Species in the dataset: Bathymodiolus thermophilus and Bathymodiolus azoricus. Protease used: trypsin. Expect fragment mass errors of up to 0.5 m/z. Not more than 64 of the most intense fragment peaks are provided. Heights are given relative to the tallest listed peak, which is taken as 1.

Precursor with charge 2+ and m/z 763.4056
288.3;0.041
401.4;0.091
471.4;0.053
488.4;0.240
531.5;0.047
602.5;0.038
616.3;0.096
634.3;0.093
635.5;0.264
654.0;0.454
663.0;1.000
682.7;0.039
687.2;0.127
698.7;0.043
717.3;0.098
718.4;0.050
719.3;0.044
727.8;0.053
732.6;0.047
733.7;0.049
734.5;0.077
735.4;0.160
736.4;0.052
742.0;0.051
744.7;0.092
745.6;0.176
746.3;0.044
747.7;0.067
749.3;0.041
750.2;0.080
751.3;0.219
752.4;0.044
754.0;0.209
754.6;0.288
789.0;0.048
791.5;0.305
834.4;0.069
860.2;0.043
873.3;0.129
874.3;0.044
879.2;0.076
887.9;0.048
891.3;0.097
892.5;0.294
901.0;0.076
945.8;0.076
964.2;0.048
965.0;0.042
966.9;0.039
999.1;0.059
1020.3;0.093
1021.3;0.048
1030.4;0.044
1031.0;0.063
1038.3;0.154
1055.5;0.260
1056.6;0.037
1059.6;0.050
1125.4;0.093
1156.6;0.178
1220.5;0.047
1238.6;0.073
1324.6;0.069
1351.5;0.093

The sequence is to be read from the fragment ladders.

The neutral mass calculated from the precursor m/z 763.4056 and charge 2+ is 1524.797 Da.

y ladder as read from the C-terminus, with water plus a proton (19.018) as the base:
y2 288.3: +269.3 = a gap that could be L/I + R
y3 401.4: +113.1 = L/I
y4 488.4: +87.0 = S
y5 635.5: +147.1 = F
y6 734.5: +99.0 = V
y7 791.5: +57.0 = G
y8 892.5: +101.0 = T
y9 1055.5: +163.0 = Y
y10 1156.6: +101.1 = T
y12 1324.6: +168.0 = a gap that could be A + P
Between the last y ion and the whole peptide (MH+): 201.2 = a gap that could be N + S

b ladder, read from the N-terminal end, beginning with a proton (1.007):
b? 634.3: +633.3 = a gap that this step does not resolve
b? 735.4: +101.1 = T
b? 891.3: +155.9 = a gap that could be R, or G + V
b? 1038.3: +147.0 = F
b? 1125.4: +87.1 = S
b? 1238.6: +113.2 = L/I
b? 1351.5: +112.9 = L/I
The gap from the last b ion to the whole peptide (MH+, less water) is 156.3, which corresponds to R

So far the sequence reads [201.2 Da][168.0 Da]TYTGVFSLLR, with masses in place of the unread parts. Leu and Ile weigh the same, so both are written L.

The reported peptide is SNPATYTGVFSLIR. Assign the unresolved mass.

Gap 201.2 -> SN (201.075)
Gap 168.0 -> PA (168.090)
Whole peptide: calculated 1524.794 Da, measured 1524.797.

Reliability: 0.99
Fragment matches:
mz,ion
288.3,y2
401.4,y3
488.4,y4
635.5,y5
734.5,y6
791.5,y7
892.5,y8
1055.5,y9
1156.6,y10
1324.6,y12
663.0,y12(2+)
634.3,b6
735.4,b7
891.3,b9
1038.3,b10
1125.4,b11
1238.6,b12
1351.5,b13
654.0,y12-H2O(2+)
616.3,b6-H2O
717.3,b7-H2O
873.3,b9-H2O
1020.3,b10-H2O
1220.5,b12-H2O
754.6,precursor-H2O(2+)
736.4,b7 iso1
1021.3,b10-H2O iso1
1056.6,y9 iso1